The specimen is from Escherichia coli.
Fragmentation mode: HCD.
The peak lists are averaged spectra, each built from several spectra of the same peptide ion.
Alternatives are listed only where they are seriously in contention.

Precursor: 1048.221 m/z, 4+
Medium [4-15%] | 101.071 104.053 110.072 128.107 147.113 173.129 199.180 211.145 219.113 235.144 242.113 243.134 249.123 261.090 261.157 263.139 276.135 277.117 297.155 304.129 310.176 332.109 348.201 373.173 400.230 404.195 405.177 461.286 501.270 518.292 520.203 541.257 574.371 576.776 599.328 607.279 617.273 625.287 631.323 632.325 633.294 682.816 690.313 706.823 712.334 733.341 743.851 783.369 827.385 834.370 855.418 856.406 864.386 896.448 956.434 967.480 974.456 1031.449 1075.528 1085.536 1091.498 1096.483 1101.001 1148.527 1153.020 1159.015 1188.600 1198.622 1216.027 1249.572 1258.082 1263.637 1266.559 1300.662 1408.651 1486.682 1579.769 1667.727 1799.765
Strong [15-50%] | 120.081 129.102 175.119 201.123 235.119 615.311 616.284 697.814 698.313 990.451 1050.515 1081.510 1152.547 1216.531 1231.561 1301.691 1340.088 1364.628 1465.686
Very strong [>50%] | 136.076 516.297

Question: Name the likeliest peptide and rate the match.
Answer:
- VTGDKNPDYTGTYVFTN[Deamidated]DFAALMSDTPDAPESHDPLMR (99%)

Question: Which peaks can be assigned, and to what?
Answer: 516.297 y4, 136.076 immonium Y, 120.081 immonium F, 1364.628 y12, 1081.510 y9, 616.284 b12-H2O++, 1152.547 y10, 1465.686 y13, 201.123 b2, 615.311 b6, 175.119 y1, 1231.561 b12-H2O, 990.451 b9, 1340.088 y24++, 698.313 b13-NH3++, 697.814 b13-H2O++, 682.816 y12++, 855.418 y7, 1249.572 b12, 1667.727 y15, 1266.559 y23++, 827.385 b8, 625.287 b12++, 733.341 y13++, 956.434 y17++, 249.123 internal FT, 173.129 a2, 1101.001 y20++, 405.177 internal DFAA, 576.776 y10++, 631.323 y5, 834.370 y15++, 235.144 internal YV-CO, 104.053 immonium M, 1091.498 b10, 706.823 b13++, 541.257 y9++, 219.113 internal FA, 1148.527 b11, 332.109 internal TN[Deamidated]D, 501.270 b5, 1216.027 y22++, 110.072 immonium H, 211.145 internal PL, 373.173 b4, 263.139 internal YV

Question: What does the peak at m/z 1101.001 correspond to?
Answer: The ion observed at m/z 1101.001 is y20++. It represents the last 20 residues (FAALMSDTPDAPESHDPLMR), charge 2+.

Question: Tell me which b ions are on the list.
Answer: b2, b4, b5, b6, b8, b9, b10, b11, b12 and b13.

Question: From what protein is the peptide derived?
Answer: Galactose-1-phosphate uridylyltransferase (galT, P09148), residues 61 to 98.